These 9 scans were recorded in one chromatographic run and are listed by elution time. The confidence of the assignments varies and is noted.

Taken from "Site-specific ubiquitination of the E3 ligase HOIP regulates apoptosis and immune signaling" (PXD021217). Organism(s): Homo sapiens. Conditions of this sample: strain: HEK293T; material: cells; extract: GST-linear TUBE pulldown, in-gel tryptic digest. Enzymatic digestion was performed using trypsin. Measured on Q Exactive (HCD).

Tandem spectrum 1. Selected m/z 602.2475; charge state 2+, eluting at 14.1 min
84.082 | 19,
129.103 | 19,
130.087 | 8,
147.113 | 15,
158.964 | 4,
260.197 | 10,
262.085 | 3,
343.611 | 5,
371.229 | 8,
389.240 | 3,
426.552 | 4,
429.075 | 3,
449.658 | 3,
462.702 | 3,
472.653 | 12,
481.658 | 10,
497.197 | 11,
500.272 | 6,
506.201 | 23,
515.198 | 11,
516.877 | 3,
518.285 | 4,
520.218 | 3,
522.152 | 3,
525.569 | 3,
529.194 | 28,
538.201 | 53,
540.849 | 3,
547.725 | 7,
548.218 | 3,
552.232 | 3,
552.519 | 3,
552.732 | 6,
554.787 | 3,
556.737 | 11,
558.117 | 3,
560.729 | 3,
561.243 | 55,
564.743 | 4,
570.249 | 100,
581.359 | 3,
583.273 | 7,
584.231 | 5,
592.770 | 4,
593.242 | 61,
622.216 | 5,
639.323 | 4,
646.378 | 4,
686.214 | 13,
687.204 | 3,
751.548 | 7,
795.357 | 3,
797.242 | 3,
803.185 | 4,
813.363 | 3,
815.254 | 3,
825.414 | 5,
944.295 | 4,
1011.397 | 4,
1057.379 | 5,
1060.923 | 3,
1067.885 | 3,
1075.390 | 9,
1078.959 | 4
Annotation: 570.249 prec-CH4SO++, 593.242 prec-H2O++, 529.194 b8++, 84.082 imm(K-NH3), 129.103 y1-H2O, 147.113 y1, 686.214 b5, 472.653 b7++, 260.197 y2, 130.087 y1-NH3, 371.229 y3-H2O, 500.272 y4-H2O, 343.611 b5++, 622.216 b5-CH4SO, 1057.379 b8, 646.378 y5, 518.285 y4, 944.295 b7, 815.254 b6, 558.117 b4, 389.240 y3, 262.085 b2, 462.702 y7-H2O++, 520.218 y8-NH3++, 797.242 b6-H2O, 795.357 y6-H2O, 813.363 y6
Top hit: M[+15.9949]NEEKEELK plus a calcium ion in place of two protons (+37.947 Da), site not determined (0.90)

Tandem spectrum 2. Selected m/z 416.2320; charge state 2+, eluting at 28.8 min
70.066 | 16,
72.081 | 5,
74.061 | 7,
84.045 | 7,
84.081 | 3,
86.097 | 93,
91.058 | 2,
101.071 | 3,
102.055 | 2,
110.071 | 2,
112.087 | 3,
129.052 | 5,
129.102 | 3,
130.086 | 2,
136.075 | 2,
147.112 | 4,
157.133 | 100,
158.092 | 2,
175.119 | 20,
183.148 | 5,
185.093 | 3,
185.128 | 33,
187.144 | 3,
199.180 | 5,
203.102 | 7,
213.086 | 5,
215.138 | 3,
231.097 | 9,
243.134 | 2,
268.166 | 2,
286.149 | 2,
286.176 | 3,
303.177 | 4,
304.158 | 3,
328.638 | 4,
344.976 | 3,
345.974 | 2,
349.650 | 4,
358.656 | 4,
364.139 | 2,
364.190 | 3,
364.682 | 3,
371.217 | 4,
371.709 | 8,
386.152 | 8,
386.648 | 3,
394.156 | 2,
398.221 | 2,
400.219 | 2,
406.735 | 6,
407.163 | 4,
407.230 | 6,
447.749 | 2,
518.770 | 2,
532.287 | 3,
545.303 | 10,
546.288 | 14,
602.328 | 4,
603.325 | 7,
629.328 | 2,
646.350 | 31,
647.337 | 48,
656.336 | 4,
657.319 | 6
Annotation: 157.133 a2, 86.097 imm(L/I), 647.337 y5, 185.128 b2, 175.119 y1, 546.288 y4, 231.097 int. TE, 371.709 y6-H2O++, 203.102 int. TE-CO, 74.061 imm(T), 84.045 imm(E-H2O), 407.230 prec-H2O++, 213.086 int. TE-H2O, 286.176 b3, 215.138 int. LT, 304.158 y2, 112.087 imm(R-NH3), 187.144 int. LT-CO, 629.328 y5-H2O, 268.166 b3-H2O, 102.055 imm(E), 158.092 y1-NH3, 400.219 y3-NH3, 243.134 int. EL, 286.149 y2-H2O
Top hit: ALTELQ[+0.9840]R (0.80)

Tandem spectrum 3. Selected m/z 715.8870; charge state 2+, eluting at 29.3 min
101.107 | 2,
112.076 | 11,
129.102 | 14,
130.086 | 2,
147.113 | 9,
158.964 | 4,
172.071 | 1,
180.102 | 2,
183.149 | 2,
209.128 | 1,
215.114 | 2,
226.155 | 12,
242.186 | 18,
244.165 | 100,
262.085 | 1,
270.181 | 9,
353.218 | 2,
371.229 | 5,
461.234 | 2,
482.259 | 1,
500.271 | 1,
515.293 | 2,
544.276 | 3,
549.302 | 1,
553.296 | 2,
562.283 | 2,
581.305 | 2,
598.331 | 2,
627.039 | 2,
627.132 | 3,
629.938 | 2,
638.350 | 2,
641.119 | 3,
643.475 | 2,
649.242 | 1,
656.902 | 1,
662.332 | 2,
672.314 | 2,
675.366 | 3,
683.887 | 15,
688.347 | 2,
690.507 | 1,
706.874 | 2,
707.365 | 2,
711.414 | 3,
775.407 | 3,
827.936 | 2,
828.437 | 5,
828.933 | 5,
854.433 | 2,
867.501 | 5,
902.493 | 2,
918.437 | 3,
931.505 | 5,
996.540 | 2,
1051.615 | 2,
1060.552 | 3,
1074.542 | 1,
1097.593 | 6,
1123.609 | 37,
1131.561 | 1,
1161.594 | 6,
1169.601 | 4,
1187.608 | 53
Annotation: none
Top hit: no peptide assigned

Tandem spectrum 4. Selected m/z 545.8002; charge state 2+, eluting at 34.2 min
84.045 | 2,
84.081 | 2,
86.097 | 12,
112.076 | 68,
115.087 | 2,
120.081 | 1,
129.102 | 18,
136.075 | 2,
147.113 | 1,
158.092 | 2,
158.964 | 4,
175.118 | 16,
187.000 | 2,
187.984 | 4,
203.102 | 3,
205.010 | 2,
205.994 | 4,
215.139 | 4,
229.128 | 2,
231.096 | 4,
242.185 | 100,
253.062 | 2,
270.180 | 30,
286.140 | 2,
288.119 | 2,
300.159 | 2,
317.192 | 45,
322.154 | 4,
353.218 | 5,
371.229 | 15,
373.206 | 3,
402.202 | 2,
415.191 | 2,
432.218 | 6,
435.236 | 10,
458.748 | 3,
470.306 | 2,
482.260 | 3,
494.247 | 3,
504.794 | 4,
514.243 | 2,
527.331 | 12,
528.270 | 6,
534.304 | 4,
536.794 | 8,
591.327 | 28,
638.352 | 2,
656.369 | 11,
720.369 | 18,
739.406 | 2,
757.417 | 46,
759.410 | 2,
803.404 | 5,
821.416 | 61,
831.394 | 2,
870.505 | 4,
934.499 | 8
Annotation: 242.185 a2, 821.416 y7, 757.417 y7-CH4SO, 270.180 b2, 591.327 y5, 720.369 y6, 129.102 a1, 175.118 y1, 371.229 b3, 527.331 y5-CH4SO, 86.097 imm(L/I), 656.369 y6-CH4SO, 435.236 y3, 536.794 prec-H2O++, 934.499 y8, 353.218 b3-H2O, 803.404 y7-H2O, 231.096 int. TE, 870.505 y8-CH4SO, 215.139 int. LT, 322.154 y2, 534.304 y4, 482.260 b4-H2O, 203.102 int. TE-CO, 638.352 b6-H2O, 286.140 int. EGV, 402.202 y7-H2O++, 158.092 y1-NH3, 470.306 y4-CH4SO, 288.119 int. TEG, 84.045 imm(E-H2O)
Top hit: K[+27.9949]LTEGVLM[+15.9949]R (0.90)
Theoretical neutral mass: 1089.5852 Da
Explained intensity: 71%

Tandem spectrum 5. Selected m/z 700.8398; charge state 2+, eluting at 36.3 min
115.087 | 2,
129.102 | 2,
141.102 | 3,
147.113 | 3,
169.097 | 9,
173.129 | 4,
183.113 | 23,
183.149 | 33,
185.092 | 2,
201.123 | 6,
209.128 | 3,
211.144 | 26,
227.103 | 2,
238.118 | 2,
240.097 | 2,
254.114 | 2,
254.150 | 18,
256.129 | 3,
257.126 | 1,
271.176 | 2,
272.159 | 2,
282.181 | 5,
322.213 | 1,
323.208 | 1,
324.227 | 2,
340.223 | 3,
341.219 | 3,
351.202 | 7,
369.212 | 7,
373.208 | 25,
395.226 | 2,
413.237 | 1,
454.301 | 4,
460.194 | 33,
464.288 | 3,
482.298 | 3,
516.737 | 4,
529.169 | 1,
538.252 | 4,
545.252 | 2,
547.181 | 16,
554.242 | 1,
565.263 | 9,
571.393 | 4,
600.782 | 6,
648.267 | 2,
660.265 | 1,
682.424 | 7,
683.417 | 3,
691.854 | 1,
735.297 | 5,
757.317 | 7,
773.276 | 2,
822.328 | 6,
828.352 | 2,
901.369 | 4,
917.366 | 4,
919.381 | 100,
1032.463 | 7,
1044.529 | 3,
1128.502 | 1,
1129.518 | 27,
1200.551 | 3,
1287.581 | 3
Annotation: 919.381 y9, 460.194 y9++, 183.149 int. PL-CO, 1129.518 y11, 211.144 int. PL, 373.208 y3, 183.113 b2-H2O, 254.150 b3-H2O, 547.181 int. PSSCGD, 169.097 int. AP, 565.263 y11++, 1032.463 y10, 369.212 b4, 351.202 b4-H2O, 600.782 y12++, 822.328 y8, 201.123 b2, 282.181 int. APL, 735.297 y7, 454.301 a5, 901.369 y9-H2O, 516.737 y10++, 173.129 a2, 147.113 y1, 1200.551 y12, 464.288 b5-H2O, 482.298 b5, 256.129 int. SAP, 1287.581 y13, 341.219 a4, 141.102 int. AP-CO, 238.118 int. SAP-H2O, 272.159 b3, 185.092 int. PS, 648.267 y6, 545.252 y5, 227.103 int. PE, 129.102 y1-H2O, 395.226 int. PLPS
Top hit: LSAPLPSSCGDPEK (0.90)

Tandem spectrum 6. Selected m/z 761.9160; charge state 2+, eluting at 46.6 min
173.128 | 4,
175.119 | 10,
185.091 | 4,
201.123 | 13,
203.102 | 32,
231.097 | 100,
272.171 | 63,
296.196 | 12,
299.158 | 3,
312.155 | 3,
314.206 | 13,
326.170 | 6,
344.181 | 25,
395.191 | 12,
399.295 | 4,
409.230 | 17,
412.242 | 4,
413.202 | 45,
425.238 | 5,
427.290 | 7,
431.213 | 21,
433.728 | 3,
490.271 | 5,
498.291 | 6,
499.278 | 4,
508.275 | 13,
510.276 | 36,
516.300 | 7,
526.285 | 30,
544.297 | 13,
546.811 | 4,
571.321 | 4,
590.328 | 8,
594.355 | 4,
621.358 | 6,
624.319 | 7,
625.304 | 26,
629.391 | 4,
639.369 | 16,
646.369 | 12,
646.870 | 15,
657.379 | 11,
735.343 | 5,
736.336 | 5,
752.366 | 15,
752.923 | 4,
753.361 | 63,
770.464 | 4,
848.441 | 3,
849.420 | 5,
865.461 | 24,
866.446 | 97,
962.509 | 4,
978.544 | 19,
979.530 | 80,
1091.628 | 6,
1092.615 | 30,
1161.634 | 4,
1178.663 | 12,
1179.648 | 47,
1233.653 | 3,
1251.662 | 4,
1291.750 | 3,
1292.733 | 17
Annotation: 231.097 b2, 866.446 y7, 979.530 y8, 272.171 y2, 753.361 y6, 1179.648 y10, 413.202 b4-H2O, 510.276 y4, 203.102 a2, 526.285 b5-H2O, 1092.615 y9, 625.304 y5, 344.181 b3, 431.213 b4, 1292.733 y11, 409.230 y3, 639.369 b6-H2O, 646.870 y11++, 314.206 int. LSL, 201.123 int. LS, 544.297 b5, 296.196 int. LSL-H2O, 657.379 b6, 175.119 y1, 590.328 y10++, 427.290 int. LSLL, 516.300 a5, 326.170 b3-H2O, 849.420 y7-NH3, 736.336 y6-NH3, 490.271 y8++, 1251.662 b11, 546.811 y9++, 770.464 b7, 962.509 y8-NH3, 173.128 int. LS-CO, 1161.634 y10-H2O, 848.441 y7-H2O, 1233.653 b11-H2O, 433.728 y7++
Top hit: TELSLLLQN[+0.9840]THPR (0.98)
Theoretical neutral mass: 1521.8151 Da
Explained intensity: 83%

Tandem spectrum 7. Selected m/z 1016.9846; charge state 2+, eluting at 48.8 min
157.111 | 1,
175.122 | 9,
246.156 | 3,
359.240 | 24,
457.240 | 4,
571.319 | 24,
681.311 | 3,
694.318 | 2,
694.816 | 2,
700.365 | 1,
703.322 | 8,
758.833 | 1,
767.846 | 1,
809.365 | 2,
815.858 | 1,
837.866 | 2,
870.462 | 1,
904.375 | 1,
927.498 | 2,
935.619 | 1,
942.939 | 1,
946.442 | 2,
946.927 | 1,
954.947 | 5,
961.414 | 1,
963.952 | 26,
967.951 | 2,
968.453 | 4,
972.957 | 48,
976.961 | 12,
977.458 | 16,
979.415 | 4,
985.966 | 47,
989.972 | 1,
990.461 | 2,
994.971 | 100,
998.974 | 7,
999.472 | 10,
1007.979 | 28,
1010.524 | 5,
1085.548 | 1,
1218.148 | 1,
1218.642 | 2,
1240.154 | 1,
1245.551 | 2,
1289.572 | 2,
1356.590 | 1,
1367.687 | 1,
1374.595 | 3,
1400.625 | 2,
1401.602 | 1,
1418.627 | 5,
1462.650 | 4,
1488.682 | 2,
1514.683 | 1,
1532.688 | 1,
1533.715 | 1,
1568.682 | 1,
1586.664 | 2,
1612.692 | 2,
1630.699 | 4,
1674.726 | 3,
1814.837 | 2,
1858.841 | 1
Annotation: 1007.979 prec-H2O++, 571.319 y5, 359.240 y3, 175.122 y1, 1010.524 y10-H2O, 457.240 y4-NH3, 1462.650 b16, 246.156 y2, 1674.726 b18, 927.498 y9, 837.866 y17-H2O++, 809.365 y16-H2O++, 767.846 y15++, 1085.548 y11, 700.365 y6, 1858.841 b20, 758.833 y15-H2O++, 1367.687 y14, 870.462 y8
Top hit: GLGLGTEGPQGTGGLEPDLAR plus a calcium ion in place of two protons (+37.947 Da), site not determined (0.90)

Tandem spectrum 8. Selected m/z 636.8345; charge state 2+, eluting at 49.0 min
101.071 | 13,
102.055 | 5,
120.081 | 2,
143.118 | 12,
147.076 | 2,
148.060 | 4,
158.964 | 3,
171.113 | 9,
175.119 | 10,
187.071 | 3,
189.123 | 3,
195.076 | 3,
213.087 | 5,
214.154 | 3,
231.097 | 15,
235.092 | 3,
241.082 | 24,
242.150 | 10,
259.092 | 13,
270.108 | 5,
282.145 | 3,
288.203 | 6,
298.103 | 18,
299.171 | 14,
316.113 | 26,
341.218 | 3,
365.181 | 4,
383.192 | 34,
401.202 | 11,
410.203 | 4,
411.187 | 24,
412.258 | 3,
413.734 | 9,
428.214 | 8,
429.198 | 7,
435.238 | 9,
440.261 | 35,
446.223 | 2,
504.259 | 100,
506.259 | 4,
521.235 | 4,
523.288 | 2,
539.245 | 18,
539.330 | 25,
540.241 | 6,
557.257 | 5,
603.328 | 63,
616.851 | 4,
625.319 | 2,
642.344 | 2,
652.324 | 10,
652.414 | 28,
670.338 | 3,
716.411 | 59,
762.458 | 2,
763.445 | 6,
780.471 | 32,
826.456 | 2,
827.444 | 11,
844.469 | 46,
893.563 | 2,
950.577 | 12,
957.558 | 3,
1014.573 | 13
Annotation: 504.259 y4, 603.328 y5, 716.411 y6, 844.469 y7, 440.261 y4-CH4SO, 780.471 y7-CH4SO, 652.414 y6-CH4SO, 316.113 b3, 539.330 y5-CH4SO, 411.187 b4-H2O, 241.082 b2-H2O, 539.245 b5-H2O, 298.103 b3-H2O, 231.097 a2, 299.171 int. GLQ, 101.071 imm(Q), 259.092 b2, 1014.573 y9, 143.118 int. GL-CO, 950.577 y9-CH4SO, 401.202 a4, 827.444 y7-NH3, 175.119 y1, 242.150 int. LQ, 652.324 b6-H2O, 171.113 int. GL, 413.734 y7-H2O++, 435.238 y3, 428.214 int. EGLQ, 429.198 b4, 288.203 y2, 557.257 b5, 102.055 a1, 957.558 y8, 412.258 int. GLQL, 670.338 b6, 341.218 int. QLV, 187.071 int. EG, 214.154 int. LQ-CO, 642.344 a6, 826.456 y7-H2O
Top hit: EEGLQLVS[-18.0106]M[+15.9949]IR (0.90)
Theoretical neutral mass: 1271.6544 Da
Explained intensity: 87%

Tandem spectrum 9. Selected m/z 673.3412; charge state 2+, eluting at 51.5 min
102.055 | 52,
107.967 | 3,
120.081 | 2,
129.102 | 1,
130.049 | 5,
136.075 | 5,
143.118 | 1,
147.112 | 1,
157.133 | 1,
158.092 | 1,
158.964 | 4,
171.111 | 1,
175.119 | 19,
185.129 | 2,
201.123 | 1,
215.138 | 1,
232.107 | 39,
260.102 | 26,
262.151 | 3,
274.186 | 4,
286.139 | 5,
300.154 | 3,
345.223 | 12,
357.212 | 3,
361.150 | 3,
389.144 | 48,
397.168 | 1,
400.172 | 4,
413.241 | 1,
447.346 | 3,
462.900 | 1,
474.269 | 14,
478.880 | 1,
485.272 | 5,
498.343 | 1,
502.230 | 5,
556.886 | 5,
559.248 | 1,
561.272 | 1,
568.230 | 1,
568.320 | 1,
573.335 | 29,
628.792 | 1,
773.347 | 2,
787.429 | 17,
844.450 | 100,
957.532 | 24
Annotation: none
Top hit: none found